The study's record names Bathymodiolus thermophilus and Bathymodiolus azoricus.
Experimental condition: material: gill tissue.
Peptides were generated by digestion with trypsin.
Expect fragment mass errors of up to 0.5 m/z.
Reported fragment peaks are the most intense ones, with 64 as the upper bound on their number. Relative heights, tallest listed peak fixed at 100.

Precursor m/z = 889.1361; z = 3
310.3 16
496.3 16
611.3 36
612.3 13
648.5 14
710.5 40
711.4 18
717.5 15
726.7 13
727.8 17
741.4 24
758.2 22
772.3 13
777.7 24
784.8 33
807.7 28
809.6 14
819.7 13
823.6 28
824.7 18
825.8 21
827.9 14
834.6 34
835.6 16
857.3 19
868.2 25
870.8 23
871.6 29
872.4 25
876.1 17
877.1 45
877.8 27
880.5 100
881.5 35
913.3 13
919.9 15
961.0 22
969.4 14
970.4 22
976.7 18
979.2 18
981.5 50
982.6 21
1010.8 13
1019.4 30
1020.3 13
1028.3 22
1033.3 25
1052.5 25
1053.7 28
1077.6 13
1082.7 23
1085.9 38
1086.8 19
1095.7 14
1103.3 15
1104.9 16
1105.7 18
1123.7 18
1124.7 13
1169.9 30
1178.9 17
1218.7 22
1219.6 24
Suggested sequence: VNKVTIATVDTATDLAATGLVDGEYK
Confidence: 0.90
Competing matches: none
PTMs: none | Chemical formula: C116H193N29O42 | Calculated monoisotopic mass: 2664.3858 Da | Error: +0.3 ppm | Cleavages seen: 12 of 25 | Measured neutral mass: 2664.386 Da | Stretches of unproven order: V1-A7, D10-L15, G23-E24, Y25-K26
Ions assigned:
y8: 880.5
y9: 981.5
y6: 710.5
b22++: 1085.9
y5: 611.3
y8 isotope: 881.5
b21-H2O++: 1019.4
b24-H2O++: 1169.9
b16++: 807.7
y7: 823.6
y10: 1052.5
y12-NH3: 1219.6
y17++: 870.8
y19++: 970.4
b21++: 1028.3
y9 isotope: 982.6
y6 isotope: 711.4
y7 isotope: 824.7
b24++: 1178.9
y2: 310.3
y4: 496.3
y18++: 919.9
b8-H2O: 809.6
y5 isotope: 612.3
b15++: 772.3